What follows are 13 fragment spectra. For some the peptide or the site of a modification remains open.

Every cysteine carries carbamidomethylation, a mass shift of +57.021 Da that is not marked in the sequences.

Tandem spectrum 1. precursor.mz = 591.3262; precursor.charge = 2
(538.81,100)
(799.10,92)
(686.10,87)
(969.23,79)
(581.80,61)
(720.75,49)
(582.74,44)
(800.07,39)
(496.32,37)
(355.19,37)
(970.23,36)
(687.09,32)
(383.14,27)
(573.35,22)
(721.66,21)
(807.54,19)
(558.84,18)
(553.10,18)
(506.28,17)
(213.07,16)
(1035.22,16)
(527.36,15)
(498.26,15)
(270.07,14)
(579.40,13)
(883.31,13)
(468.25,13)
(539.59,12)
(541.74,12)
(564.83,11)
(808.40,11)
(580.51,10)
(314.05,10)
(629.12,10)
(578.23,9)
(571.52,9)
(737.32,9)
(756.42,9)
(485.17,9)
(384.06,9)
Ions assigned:
498.26: y4+
629.12: y5+ +M
686.10: y6+ +G
799.10: y7+ +L
969.23: y9+ +GI
485.17: y9++
541.74: y10++ +L
213.07: b2+ +VL
270.07: b3+ +G
383.14: b4+ +I
496.32: b5+ +L
553.10: b6+ +G
1035.22: b10+
355.19: a4+
468.25: a5+
384.06: b4+ iso1
687.09: y6+ iso1
800.07: y7+ iso1
970.23: y9+ iso1
Peptide: VLGILGMM[Oxidation]GFK (high); alternatively VLGILGM[Oxidation]MGFK (very low)
Modifications: oxidation on M8; Molecular formula: C54H92N12O13S2; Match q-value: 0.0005; From protein: Heterokaryon incompatibility domain-containing protein (KP509_17G057800, A0A8T2SX82)

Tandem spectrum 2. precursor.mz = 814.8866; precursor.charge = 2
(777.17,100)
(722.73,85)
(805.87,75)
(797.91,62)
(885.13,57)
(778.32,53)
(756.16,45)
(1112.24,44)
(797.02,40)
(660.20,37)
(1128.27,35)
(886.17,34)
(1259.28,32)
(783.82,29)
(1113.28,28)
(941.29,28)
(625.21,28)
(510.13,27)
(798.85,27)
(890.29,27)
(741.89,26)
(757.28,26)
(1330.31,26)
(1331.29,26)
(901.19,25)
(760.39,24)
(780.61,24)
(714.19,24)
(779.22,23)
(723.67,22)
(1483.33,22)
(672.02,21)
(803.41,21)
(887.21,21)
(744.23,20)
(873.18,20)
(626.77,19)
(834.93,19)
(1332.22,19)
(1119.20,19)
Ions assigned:
510.13: y4+
625.21: y5+ +D
756.16: y6+ +M
885.13: y7+ +E
1112.24: y9+ +NL
1259.28: y10+ +M[Oxidation]
1330.31: y11+ +A
722.73: y12++ +N
744.23: b7+
873.18: b8+ +E
1119.20: b10+ +MD
805.87: prec-H2O++
757.28: y6+ iso1
886.17: y7+ iso1
1113.28: y9+ iso1
1331.29: y11+ iso1
Peptide: ALNAM[Oxidation]NLEMDSLYK (very high)
Modifications: oxidation on M5; Molecular formula: C69H113N17O24S2; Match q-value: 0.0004; From protein: 3-hydroxyisobutyryl-CoA hydrolase (KP509_05G060800, A0A8T2UTW4)

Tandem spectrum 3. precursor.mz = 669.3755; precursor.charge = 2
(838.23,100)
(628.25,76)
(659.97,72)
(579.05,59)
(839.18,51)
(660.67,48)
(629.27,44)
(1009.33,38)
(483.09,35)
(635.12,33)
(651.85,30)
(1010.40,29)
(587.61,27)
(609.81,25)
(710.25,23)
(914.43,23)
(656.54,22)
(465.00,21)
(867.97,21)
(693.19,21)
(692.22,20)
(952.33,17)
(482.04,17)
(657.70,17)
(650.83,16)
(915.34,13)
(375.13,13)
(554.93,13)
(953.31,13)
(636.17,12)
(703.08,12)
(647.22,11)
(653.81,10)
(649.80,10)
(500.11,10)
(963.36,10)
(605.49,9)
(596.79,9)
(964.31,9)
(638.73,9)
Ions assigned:
375.13: y3+ +EVK
628.25: y6+ +PGV
838.23: y8+ +PL
952.33: y9+ +N
1009.33: y10+ +G
554.93: y11++ +V
605.49: y12++ +T
500.11: b6+
710.25: b8+ +PL
963.36: b11+ +PGV
482.04: b6-H2O+
483.09: b6-NH3+
579.05: b7-H2O+
692.22: b8-H2O+
693.19: b8-NH3+
659.97: prec-H2O++
839.18: y8+ iso1
953.31: y9+ iso1
1010.40: y10+ iso1
Peptide: AGTVGNPLPGVEVK (very high)
Modifications: none; Molecular formula: C59H100N16O19; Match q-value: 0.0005; From protein: Malonate--CoA ligase (KP509_31G052400, A0A8T2R074)

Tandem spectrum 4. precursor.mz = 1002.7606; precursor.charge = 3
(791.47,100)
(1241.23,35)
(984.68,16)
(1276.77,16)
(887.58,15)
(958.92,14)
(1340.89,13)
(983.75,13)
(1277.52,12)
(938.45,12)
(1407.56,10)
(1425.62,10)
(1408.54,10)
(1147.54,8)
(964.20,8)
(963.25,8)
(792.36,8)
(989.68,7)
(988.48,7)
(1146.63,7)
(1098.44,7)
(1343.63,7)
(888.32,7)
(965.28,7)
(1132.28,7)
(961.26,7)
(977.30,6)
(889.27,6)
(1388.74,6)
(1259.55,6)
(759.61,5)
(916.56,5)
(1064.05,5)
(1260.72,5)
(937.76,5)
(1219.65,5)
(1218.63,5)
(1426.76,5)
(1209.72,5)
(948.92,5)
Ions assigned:
791.47: y13++
1241.23: y22++
1276.77: y23++ +A
1340.89: y24++ +Q
1425.62: b13+
1407.56: b13-H2O+ or b25-H2O++
1426.76: b13+ iso1
Peptide: YYQAGSSEM[Oxidation]YGATPPPQDENTM[Oxidation]FHPR (low)

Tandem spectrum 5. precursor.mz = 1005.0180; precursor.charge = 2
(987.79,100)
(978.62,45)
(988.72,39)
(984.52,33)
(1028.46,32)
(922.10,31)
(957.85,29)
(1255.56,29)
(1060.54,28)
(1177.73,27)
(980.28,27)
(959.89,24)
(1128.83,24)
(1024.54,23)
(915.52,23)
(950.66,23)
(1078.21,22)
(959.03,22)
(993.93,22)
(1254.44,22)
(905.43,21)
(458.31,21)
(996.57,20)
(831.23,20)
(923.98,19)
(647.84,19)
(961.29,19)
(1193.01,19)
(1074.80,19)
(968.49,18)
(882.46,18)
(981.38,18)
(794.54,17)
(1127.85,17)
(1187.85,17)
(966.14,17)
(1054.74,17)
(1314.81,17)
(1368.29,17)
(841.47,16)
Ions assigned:
458.31: y4+
915.52: y8+
1028.46: y9+ +L
1127.85: y10+ +V
882.46: b8+
Peptide: EWGNPQAVVLMVVQPGER (low)

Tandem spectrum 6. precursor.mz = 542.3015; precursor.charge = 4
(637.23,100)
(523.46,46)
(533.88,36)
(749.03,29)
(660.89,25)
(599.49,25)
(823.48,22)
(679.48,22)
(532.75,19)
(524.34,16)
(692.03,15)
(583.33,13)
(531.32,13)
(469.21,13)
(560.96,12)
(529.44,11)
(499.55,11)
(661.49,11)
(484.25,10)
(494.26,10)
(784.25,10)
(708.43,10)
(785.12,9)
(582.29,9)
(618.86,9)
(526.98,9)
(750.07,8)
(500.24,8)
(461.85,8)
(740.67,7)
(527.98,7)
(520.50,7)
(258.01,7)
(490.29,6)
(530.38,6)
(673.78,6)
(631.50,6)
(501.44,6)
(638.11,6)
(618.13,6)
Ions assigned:
484.25: y4+
583.33: y5+ +V
490.29: y8++ +PWI
618.86: y10++ +QK
692.03: y11++ +F
461.85: y11+++
749.03: y12++ +N
523.46: y13+++ +A
637.23: y16+++ +LDI
660.89: y17+++ +A
258.01: b2+ +WA
679.48: y6-NH3+
599.49: b5+ or y15+++
784.25: b7+ or y13++
Peptide: WALDIANFQKPWIVSLHK (very high)
Modifications: none; Molecular formula: C105H156N26O24; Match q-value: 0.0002; From protein: 3-hydroxyacyl-CoA dehydrogenase (KP509_02G107100, A0A8T2VD16)

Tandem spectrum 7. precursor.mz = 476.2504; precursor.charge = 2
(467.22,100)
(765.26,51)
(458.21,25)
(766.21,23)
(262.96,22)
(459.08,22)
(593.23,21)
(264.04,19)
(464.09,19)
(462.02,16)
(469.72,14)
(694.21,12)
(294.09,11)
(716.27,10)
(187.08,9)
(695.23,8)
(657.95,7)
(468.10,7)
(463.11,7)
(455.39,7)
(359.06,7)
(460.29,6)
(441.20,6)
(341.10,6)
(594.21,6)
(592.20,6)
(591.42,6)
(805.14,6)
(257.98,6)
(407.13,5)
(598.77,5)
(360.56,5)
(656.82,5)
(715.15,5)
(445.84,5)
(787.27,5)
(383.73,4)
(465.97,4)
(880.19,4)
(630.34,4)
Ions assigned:
294.09: y2+ +FK
407.13: y3+ +I
593.23: y4+ +W
694.21: y5+ +T
765.26: y6+ +A
187.08: b2+ +AD
257.98: b3+ +A
359.06: b4+ +T
805.14: b7+ +WIF
341.10: b4-H2O+
787.27: b7-H2O+
467.22: prec-H2O++
594.21: y4+ iso1
766.21: y6+ iso1
Peptide: ADATWIFK (very high)
Modifications: none; Molecular formula: C46H66N10O12; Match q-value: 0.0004; From protein: Thiamine pyrimidine synthase (KP509_31G009900, A0A8T2QX45)

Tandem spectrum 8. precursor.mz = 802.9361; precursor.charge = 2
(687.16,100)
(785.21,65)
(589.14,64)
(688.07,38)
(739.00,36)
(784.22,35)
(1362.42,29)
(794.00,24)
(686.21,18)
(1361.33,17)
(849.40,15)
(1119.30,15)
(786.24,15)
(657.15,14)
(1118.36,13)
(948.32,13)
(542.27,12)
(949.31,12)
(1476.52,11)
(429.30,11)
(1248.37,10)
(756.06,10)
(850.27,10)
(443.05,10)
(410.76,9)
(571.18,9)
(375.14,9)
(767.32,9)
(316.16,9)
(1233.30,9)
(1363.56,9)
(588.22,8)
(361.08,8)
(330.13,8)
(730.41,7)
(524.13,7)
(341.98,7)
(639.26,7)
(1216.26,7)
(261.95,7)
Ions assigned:
849.40: y7+
948.32: y8+ +V
1118.36: y10+ +GL
1362.42: y12+ +DE
1476.52: y13+ +N
739.00: y13++
657.15: b6+
756.06: b7+ +V
1233.30: b11+
1361.33: b12+ +K
639.26: b6-H2O+
1216.26: b11-NH3+
330.13: a3+
794.00: prec-H2O++
850.27: y7+ iso1
1363.56: y12+ iso1
Peptide: KNDEGLVVNTYKPK (very high)
Modifications: none; Molecular formula: C71H117N19O23; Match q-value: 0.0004; From protein: Ferredoxin--NADP reductase, chloroplastic (KP509_32G074200, A0A8T2QW06)

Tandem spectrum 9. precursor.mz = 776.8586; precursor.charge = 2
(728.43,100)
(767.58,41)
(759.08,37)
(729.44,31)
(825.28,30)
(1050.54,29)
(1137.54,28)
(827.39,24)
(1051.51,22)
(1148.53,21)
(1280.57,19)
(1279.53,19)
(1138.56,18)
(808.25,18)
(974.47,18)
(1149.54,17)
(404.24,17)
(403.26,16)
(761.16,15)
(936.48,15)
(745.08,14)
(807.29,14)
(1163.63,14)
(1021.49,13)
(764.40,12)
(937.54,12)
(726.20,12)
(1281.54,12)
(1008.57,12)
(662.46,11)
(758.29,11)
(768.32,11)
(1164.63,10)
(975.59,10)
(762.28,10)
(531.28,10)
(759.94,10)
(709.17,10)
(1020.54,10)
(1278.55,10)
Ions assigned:
728.43: y6+
827.39: y7+ +V
974.47: y8+ +M[Oxidation]
1137.54: y9+ +Y
662.46: y11++ +GE
726.20: b6+
825.28: b7+ +V
1278.55: b11+
709.17: b6-NH3+
807.29: b7-H2O+
808.25: b7-NH3+
767.58: prec-H2O++
729.44: y6+ iso1
975.59: y8+ iso1
1138.56: y9+ iso1
Peptide: NDGEYM[Oxidation]VPWGLQK (very high)
Modifications: oxidation on M6; Molecular formula: C69H101N17O22S; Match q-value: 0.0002

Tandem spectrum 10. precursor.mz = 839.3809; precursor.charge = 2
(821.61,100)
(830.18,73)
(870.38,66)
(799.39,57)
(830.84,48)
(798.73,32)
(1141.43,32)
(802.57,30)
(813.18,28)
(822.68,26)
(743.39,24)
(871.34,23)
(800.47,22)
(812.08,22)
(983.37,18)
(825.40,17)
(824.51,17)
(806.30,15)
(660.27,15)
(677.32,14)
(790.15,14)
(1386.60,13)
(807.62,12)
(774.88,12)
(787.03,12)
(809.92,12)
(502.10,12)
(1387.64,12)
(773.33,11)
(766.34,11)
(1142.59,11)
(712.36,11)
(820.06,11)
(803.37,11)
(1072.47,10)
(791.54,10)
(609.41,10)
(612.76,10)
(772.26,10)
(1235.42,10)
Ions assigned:
712.36: y5+
799.39: y6+ +S
870.38: y7+ +A
983.37: y8+ +I
1141.43: y10+ +GT
1386.60: y13+ +GST
677.32: b7-H2O+
830.18: prec-H2O++
800.47: y6+ iso1
871.34: y7+ iso1
1142.59: y10+ iso1
1387.64: y13+ iso1
Peptide: QYGSTGTIASNM[Oxidation]EFR (very high)
Modifications: oxidation on M12; Molecular formula: C70H108N20O26S; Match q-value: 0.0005; From protein: 4-coumarate--CoA ligase (KP509_25G005600, A0A8T2RMJ8)

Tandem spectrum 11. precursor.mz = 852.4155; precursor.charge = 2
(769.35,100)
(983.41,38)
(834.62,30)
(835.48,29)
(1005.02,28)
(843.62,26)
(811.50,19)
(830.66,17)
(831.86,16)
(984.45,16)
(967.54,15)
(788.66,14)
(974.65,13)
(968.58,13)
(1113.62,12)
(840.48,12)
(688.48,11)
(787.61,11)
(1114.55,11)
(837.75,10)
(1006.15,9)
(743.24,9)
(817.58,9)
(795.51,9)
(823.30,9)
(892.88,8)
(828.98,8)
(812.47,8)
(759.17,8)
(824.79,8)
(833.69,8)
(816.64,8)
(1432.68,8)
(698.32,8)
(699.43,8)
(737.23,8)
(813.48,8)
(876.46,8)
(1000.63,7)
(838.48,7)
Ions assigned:
698.32: y6+
811.50: y7+ +L
967.54: y9+ +GV
737.23: b7+
1113.62: y10-NH3+
876.46: b9-NH3+
843.62: prec-H2O++
812.47: y7+ iso1
1114.55: y10-NH3+ iso1
Peptide: DDGGDNYGVLLQNPVK (low)

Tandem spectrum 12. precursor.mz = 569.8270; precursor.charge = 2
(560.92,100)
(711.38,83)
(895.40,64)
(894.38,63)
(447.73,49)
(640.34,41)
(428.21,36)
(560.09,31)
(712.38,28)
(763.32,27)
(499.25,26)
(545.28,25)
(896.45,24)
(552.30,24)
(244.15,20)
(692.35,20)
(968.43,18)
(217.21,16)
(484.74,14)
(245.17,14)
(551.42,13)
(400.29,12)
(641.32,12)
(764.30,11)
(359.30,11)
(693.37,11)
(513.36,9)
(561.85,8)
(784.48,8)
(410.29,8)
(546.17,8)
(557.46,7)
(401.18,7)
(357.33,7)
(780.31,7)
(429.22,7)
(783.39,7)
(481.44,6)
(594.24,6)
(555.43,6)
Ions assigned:
244.15: y2+ +PK
357.33: y3+ +I
640.34: y6+ +APD
711.38: y7+ +A
968.43: y10+ +SGI
484.74: y10++
428.21: b5+
499.25: b6+ +A
895.40: b10+
410.29: b5-H2O+
481.44: b6-H2O+
400.29: a5+
552.30: b7-H2O+ or y5-NH3+
560.92: prec-H2O++
429.22: b5+ iso1
641.32: y6+ iso1
712.38: y7+ iso1
896.45: b10+ iso1
Peptide: VASGIAAPDIPK (high)
Modifications: none; Molecular formula: C51H87N13O16; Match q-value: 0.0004; From protein: Fumarylacetoacetase-like C-terminal domain-containing protein (KP509_13G016700, A0A8T2TGX8)

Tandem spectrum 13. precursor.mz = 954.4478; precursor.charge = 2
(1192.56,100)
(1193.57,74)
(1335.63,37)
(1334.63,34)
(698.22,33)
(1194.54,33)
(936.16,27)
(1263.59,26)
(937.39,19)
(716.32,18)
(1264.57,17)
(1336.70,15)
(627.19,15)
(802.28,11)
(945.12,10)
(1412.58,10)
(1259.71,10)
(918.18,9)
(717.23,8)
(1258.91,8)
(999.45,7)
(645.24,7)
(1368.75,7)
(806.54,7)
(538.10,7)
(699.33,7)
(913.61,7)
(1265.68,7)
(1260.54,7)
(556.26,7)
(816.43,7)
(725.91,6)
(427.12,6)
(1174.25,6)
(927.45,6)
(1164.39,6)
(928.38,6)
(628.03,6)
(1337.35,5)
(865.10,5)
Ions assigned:
1192.56: y11+
1263.59: y12+ +A
1334.63: y13+ +A
645.24: b6+
716.32: b7+ +A
999.45: b10+ +PAD
556.26: b5-H2O+
627.19: b6-H2O+
698.22: b7-H2O+
945.12: prec-H2O++
628.03: b6-H2O+ iso1
699.33: b7-H2O+ iso1
717.23: b7+ iso1
1193.57: y11+ iso1
1264.57: y12+ iso1
Peptide: EDETVAAPADDGIVNTYK (high)
Modifications: none; Molecular formula: C81H126N20O33; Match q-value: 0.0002; From protein: Calnexin (KP509_17G045700, A0A8T2SXH7)

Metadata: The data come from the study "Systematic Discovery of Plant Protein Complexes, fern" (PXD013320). The sample material stems from Ceratopteris richardii. Enzymatic digestion was performed using trypsin. Data acquired on Orbitrap Fusion. Fragment tolerance: 0.5 m/z.